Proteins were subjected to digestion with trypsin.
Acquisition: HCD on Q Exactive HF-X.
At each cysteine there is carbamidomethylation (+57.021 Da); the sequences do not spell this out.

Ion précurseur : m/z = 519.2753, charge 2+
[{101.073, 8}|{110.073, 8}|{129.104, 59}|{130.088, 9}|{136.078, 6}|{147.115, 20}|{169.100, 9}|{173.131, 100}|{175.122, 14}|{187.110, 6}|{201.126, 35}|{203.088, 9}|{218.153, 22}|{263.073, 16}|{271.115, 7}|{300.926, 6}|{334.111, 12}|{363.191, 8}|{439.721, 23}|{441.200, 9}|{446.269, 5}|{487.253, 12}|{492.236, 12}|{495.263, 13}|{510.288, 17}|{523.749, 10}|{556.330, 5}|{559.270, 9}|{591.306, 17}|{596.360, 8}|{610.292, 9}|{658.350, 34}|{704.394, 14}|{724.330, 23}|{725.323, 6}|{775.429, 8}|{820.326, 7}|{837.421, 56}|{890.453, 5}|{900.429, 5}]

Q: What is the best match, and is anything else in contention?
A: TVINDGQYK - 0.99

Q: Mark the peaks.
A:
ion	m/z
y1+	147.115
y4+	495.263
y5+	610.292
y6+	724.330
y7+	837.421
b2+	201.126
y1-H2O+	129.104
y1-NH3+	130.088
a2+	173.131
Imm-Q	101.073
Imm-Y	136.078
Likely also present: M[+15.9949]DALVESEK/2 at m/z 519.25, with b2+ 263.073, b3+ 334.111, y3+ 363.191, y4+ 492.236, y5+ 591.306, y6+ 704.394, y7+ 775.429, y8+ 890.453